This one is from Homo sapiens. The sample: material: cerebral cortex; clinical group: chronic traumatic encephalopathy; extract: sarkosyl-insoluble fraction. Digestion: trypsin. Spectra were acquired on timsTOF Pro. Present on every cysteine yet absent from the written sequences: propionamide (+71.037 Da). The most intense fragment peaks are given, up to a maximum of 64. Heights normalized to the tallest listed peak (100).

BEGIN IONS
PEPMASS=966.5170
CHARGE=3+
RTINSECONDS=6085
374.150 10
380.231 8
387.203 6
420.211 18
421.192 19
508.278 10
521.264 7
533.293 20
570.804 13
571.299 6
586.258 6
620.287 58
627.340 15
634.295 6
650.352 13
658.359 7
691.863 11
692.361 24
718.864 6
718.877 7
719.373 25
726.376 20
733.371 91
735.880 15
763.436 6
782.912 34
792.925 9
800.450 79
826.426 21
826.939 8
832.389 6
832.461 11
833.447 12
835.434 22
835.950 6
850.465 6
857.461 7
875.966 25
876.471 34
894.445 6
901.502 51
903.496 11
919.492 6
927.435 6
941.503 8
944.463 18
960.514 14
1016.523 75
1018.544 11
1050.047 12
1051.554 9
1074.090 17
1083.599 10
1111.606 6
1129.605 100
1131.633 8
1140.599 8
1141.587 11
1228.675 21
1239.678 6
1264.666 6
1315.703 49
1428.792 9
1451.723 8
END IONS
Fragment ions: 420.21: y4 | 533.29: y5 | 800.45: y8 | 901.50: y9 | 1016.52: y10 | 1129.61: y11 | 1228.68: y12 | 1315.70: y13 | 658.36: y13²⁺ | 1428.79: y14 | 421.19: b3 | 620.29: b5 | 733.37: b6 | 944.46: b8 | 1140.60: b10 | 1111.61: y11-H2O | 1074.09: y21-H2O²⁺ | 927.44: b8-NH3 | 1451.72: b13-H2O | 960.51: p-H2O³⁺ | 374.15: CAQ internal | 650.35: PNPVLE internal
Ranked matches:
1) FVCAQLPNPVLESISVIDTPGILSGEK: 99%
PTMs: only the fixed ones | Molecular formula: C130H213N31O41S | Calculated mass: 2896.5256 Da | Precursor error: +1.2 ppm | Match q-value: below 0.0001 | Protein match: EH domain-containing protein 3 (EHD3, Q9NZN3) | Organism: Homo sapiens | Measured neutral mass: 2896.529 Da